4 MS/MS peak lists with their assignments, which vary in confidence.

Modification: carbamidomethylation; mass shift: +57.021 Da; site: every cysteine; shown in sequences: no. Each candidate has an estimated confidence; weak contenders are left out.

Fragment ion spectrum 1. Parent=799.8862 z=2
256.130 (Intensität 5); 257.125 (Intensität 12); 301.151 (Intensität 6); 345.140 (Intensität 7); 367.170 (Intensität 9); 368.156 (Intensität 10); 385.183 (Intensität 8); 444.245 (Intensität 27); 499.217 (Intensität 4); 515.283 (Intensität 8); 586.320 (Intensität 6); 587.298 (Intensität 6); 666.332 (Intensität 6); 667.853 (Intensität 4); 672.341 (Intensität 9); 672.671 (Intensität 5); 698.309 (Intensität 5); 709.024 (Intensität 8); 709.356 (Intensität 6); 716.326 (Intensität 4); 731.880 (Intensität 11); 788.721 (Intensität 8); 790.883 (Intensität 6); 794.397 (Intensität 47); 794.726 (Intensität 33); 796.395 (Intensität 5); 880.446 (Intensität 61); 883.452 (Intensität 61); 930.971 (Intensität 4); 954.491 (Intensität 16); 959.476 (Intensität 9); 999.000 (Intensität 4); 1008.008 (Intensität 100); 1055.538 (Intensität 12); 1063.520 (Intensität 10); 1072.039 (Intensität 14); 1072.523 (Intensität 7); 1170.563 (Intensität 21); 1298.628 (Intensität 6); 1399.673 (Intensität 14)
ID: AQTQDTAPAEAAPEAK
Certainty: almost certain
Molecular formula: C66H107N19O27; Precursor error: -0.3 ppm; Precursor neutral mass: 1597.758 Da; Residues whose order the peaks leave open: A1-Q2, P8-E10, P13-K16
Peak labels: 301.151 is b3, 345.140 is internal TQD, 444.245 is y4, 515.283 is y5, 586.320 is y6, 698.309 is b7-H2O, 716.326 is b7, 790.883 is p-H2O^2+, 883.452 is y9, 954.491 is y10, 1055.538 is y11, 1170.563 is y12, 1298.628 is y13, 1399.673 is y14

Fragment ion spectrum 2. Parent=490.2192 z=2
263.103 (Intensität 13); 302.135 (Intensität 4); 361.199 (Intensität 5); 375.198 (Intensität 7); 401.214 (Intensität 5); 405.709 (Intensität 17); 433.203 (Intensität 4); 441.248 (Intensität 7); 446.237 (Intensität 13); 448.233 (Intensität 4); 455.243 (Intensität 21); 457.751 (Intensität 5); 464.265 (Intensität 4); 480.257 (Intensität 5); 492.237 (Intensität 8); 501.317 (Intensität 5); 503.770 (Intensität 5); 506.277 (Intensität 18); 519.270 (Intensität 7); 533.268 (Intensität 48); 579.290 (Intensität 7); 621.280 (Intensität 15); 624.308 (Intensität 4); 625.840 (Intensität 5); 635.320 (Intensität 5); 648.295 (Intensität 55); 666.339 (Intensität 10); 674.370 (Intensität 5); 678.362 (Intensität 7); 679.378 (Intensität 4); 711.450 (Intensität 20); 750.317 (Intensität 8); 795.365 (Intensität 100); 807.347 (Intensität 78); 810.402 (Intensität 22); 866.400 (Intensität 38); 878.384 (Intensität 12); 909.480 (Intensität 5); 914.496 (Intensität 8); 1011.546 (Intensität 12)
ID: TAGEEMWR
Certainty: almost certain
Molecular formula: C41H62N12O14S; Precursor error: +0.9 ppm; Precursor neutral mass: 978.424 Da; Residues whose order the peaks leave open: W7-R8
Peak labels: 302.135 is y4-H2O^2+, 361.199 is y2, 492.237 is y3, 621.280 is y4, 750.317 is y5, 807.347 is y6, 878.384 is y7
Further peaks fit a co-eluting peptide: LAFDSAEAR, 2+, precursor 490.25. Ions: 375.198 is y3, 446.237 is y4, 533.268 is y5, 648.295 is y6, 795.365 is y7, 866.400 is y8

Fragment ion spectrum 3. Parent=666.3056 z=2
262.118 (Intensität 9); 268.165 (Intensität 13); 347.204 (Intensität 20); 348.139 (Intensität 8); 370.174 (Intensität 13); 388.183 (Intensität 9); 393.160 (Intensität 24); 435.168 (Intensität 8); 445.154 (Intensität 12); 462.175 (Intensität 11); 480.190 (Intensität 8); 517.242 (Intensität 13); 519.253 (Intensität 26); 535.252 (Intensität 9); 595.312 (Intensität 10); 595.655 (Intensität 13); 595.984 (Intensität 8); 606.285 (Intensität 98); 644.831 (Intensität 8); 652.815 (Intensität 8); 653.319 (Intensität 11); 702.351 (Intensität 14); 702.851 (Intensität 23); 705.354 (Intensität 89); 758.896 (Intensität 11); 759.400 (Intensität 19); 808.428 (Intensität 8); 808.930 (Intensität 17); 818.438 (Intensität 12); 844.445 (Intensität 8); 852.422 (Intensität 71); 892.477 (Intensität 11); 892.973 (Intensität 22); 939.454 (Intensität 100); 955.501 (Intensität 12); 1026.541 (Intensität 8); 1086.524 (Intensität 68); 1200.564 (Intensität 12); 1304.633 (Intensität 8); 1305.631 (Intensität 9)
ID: MNFSFVSGDATR
Certainty: almost certain
Molecular formula: C57H86N16O19S; Precursor error: -0.7 ppm; Precursor neutral mass: 1330.597 Da; Residues whose order the peaks leave open: G8-D9, A10-R12
Peak labels: 262.118 is internal NF, 347.204 is y3, 393.160 is b3, 480.190 is b4, 519.253 is y5, 535.252 is y10-NH3^2+, 606.285 is y6, 705.354 is y7, 852.422 is y8, 939.454 is y9, 1086.524 is y10, 1200.564 is y11
Further peaks fit a co-eluting peptide: VENYGPSGAPAVLVDYAHTDDALKR, 4+, precursor 665.33. Ions: 818.438 is y7, 955.501 is y8, 1026.541 is y9, 1304.633 is y11

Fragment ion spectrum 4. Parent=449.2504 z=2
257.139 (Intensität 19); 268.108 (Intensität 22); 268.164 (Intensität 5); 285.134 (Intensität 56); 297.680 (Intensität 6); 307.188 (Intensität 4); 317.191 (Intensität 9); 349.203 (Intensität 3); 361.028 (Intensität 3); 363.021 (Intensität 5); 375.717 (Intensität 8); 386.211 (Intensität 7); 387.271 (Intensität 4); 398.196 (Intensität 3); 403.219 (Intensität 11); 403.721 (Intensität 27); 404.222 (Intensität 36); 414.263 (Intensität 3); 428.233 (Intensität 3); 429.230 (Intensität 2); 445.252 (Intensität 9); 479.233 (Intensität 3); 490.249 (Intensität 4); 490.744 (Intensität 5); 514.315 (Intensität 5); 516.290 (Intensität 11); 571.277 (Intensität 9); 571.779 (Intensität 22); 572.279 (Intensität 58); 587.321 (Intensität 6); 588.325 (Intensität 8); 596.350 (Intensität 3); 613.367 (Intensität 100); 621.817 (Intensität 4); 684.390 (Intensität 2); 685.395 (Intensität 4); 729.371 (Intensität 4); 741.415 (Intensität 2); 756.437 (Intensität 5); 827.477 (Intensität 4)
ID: FHPEVLR
Certainty: more likely than not
Precursor neutral mass: 896.486 Da
Peak labels: 257.139 is a2, 285.134 is b2, 307.188 is y5^2+, 375.717 is y6^2+, 387.271 is y3, 613.367 is y5
Further peaks fit a co-eluting peptide: LKLEEAAAAQAAR, 3+, precursor 447.92. Ions: 317.191 is y3, 445.252 is y4, 516.290 is y5, 684.390 is b6

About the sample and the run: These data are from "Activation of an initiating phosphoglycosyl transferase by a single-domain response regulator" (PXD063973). Taxonomy: Myxococcus xanthus DK 1622. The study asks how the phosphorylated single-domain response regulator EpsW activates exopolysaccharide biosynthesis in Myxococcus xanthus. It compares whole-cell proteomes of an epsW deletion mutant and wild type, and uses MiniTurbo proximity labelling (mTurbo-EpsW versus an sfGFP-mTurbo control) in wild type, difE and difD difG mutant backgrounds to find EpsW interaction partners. The sample was digested using trypsin. Instrument = Orbitrap Exploris 480; fragmentation = HCD.